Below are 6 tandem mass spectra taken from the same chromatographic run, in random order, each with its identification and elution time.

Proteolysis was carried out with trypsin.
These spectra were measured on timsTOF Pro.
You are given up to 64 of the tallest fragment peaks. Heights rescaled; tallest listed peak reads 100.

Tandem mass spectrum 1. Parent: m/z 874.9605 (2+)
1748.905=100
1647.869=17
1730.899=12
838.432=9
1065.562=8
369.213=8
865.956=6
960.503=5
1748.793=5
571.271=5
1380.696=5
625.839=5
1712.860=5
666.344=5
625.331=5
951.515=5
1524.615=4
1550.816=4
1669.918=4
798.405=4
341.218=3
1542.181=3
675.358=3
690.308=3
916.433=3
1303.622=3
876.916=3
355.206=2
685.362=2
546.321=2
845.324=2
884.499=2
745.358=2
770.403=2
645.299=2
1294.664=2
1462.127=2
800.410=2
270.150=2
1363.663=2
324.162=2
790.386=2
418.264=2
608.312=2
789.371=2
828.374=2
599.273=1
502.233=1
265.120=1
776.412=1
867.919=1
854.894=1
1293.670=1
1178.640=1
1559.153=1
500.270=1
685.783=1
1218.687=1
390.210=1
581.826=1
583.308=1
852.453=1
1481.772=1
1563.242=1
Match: TPAVSDLNLYEQTGLK (99%)
Matched peaks:
parent: 1748.905
y15: 1647.869
y7: 838.432
y9: 1065.562
b4: 369.213
parent-H2O²⁺: 865.956
b6: 571.271
y12: 1380.696
b7-H2O: 666.344
y8: 951.515
y14: 1550.816
b8: 798.405
a4: 341.218
y6: 675.358
y5: 546.321
a8: 770.403
y11+i: 1294.664
b3: 270.150
y12-NH3: 1363.663
y4: 418.264
y11: 1293.670
y10: 1178.640
int(PAVSDL): 583.308
Retention time: 67.4 min

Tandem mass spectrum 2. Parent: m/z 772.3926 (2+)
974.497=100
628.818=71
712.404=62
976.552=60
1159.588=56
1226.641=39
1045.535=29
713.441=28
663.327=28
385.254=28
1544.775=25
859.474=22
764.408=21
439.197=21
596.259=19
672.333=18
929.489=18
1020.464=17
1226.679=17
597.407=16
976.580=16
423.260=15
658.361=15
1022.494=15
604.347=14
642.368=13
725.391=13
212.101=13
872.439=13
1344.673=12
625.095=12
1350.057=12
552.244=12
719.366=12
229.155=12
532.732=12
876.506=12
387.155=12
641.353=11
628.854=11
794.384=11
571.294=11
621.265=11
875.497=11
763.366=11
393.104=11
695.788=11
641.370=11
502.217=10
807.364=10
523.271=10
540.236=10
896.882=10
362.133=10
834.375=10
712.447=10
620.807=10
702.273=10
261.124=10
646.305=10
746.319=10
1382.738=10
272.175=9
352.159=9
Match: LSSPNADFAFALYK (99%)
Matched peaks:
y8: 974.497
y11²⁺: 628.818
y6: 712.404
y10: 1159.588
y9: 1045.535
y12-H2O²⁺: 663.327
y7: 859.474
y12²⁺: 672.333
y3: 423.260
y10-H2O²⁺: 571.294
y5: 641.370
y9²⁺: 523.271
Retention time: 74.7 min

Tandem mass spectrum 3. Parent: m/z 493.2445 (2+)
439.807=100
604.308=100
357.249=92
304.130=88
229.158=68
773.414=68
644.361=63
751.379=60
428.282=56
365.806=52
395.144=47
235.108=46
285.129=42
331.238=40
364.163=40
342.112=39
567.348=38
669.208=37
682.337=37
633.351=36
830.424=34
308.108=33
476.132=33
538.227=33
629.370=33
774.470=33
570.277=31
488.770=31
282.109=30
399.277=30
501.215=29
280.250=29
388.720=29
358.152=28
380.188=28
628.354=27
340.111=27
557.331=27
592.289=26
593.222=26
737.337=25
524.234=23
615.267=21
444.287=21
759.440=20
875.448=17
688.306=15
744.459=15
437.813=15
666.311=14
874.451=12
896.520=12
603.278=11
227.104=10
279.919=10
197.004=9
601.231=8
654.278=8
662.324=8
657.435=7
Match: SFFC[Carbamidomethyl]SKPL (98%)
Matched peaks:
y5: 604.308
y3: 357.249
y2: 229.158
y6: 751.379
b2: 235.108
b3-H2O: 364.163
y4: 444.287
Retention time: 48.5 min

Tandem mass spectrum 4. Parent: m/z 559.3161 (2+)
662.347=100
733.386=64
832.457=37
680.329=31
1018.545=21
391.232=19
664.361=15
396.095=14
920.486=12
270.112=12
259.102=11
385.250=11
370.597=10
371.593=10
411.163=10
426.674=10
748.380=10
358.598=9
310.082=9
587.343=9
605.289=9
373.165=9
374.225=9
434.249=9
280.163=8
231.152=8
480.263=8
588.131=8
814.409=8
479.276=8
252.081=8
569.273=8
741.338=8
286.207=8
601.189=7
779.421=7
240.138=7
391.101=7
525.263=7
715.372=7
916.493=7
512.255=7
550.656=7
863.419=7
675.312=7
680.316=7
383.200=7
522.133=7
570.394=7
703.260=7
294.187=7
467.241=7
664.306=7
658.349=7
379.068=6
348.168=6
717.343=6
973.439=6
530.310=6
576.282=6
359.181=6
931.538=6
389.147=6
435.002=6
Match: VSVVAPSSPFK (99%)
Matched peaks:
y6: 662.347
y7: 733.386
y8: 832.457
y10: 1018.545
y3: 391.232
b4: 385.250
y7-H2O: 715.372
y2: 294.187
y9: 931.538
Retention time: 48.1 min

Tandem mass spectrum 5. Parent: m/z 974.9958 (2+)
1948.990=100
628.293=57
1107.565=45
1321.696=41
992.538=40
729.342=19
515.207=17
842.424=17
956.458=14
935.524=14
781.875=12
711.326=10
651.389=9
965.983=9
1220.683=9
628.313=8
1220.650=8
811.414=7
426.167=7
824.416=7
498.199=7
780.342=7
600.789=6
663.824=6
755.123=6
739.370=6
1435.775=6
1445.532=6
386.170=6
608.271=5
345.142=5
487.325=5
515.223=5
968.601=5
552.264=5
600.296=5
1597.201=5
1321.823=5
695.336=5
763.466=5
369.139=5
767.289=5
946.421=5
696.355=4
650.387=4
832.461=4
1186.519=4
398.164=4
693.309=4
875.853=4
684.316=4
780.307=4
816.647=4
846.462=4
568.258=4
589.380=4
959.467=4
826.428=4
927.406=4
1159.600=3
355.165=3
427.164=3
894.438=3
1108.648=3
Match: AGEADAITLDGGDIYVAGLK (99%)
Matched peaks:
parent: 1948.990
b7: 628.293
y11: 1107.565
y13: 1321.696
y10: 992.538
b8: 729.342
b6: 515.207
b9: 842.424
y9: 935.524
b8-H2O: 711.326
parent-H2O²⁺: 965.983
y12: 1220.650
b9-H2O: 824.416
y5: 487.325
a7: 600.296
y7: 763.466
y6: 650.387
b13: 1186.519
Retention time: 90.3 min

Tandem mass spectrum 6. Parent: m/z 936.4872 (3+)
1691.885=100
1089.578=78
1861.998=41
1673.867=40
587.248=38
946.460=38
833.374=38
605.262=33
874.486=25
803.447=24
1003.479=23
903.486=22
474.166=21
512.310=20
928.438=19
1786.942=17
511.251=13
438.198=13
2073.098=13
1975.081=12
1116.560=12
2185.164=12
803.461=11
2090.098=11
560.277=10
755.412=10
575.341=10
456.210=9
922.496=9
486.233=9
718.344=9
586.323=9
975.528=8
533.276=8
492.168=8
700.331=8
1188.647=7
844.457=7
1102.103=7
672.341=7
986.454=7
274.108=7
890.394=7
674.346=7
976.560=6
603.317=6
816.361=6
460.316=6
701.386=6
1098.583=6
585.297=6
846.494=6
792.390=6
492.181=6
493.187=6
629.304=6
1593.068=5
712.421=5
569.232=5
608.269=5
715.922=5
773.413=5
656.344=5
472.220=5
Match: DASMSILDIGLPTGFTVNTADLDLLSK (99%)
Matched peaks:
y16: 1691.885
y10: 1089.578
y18: 1861.998
y16-H2O: 1673.867
b6-H2O: 587.248
b9: 946.460
b8: 833.374
b6: 605.262
y8: 874.486
y7: 803.447
b10: 1003.479
b5-H2O: 474.166
b9-H2O: 928.438
y17-H2O: 1786.942
y20-NH3: 2073.098
y19: 1975.081
b11: 1116.560
y21-H2O: 2185.164
y20: 2090.098
y5: 575.341
y18-H2O²⁺: 922.496
b7: 718.344
y11-NH3²⁺: 586.323
y9: 975.528
b7-H2O: 700.331
y11: 1188.647
y21²⁺: 1102.103
b3: 274.108
int(PTGFTV): 603.317
y4: 460.316
b5: 492.181
Retention time: 100.5 min